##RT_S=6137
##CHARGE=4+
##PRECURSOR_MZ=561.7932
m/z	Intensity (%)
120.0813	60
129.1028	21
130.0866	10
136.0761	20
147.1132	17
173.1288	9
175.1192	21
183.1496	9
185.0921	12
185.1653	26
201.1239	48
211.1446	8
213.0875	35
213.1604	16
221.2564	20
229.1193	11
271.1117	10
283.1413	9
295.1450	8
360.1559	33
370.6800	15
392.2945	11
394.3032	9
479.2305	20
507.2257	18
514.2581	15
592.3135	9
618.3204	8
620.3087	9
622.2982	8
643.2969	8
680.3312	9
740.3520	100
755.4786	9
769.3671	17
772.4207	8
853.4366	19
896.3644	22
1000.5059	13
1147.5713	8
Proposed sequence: VLASSLNSLPDFFLPEAMHR
Estimated confidence: firm
Modifications: none | Formula: C102H158N26O29S | Explained intensity: 69% | Cleavages seen: 10 of 19 | From protein: tRNA (32-2'-O)-methyltransferase regulator THADA (THADA, Q6YHU6) | Position in protein: 98-117 | Measured neutral mass: 2243.144 Da | Order not shown by the fragments: V1-L2, A3-S8, P10-D11, A17-H19
Fragment matches: 120.08 imm F, 173.13 int(SL-CO), 175.12 y(1), 183.15 int(LP-CO), 185.09 int(PD-CO), 185.17 a(2), 201.12 int(SL), 211.14 int(LP), 213.09 int(PD), 213.16 b(2), 295.15 int(FF), 360.16 int(PDF), 370.68 y(6)(2+), 507.23 int(PDFF), 514.26 y(4), 620.31 int(PDFFL), 643.30 y(5), 680.33 y(11)(2+), 740.35 y(6), 772.42 b(8), 853.44 y(7), 1000.51 y(8), 1147.57 y(9)

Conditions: Sample: Homo sapiens. Sample conditions: material: bladder tissue; method: LC-MS/MS, Q Exactive HF. Digested with trypsin. The peptide ions were fragmented by HCD.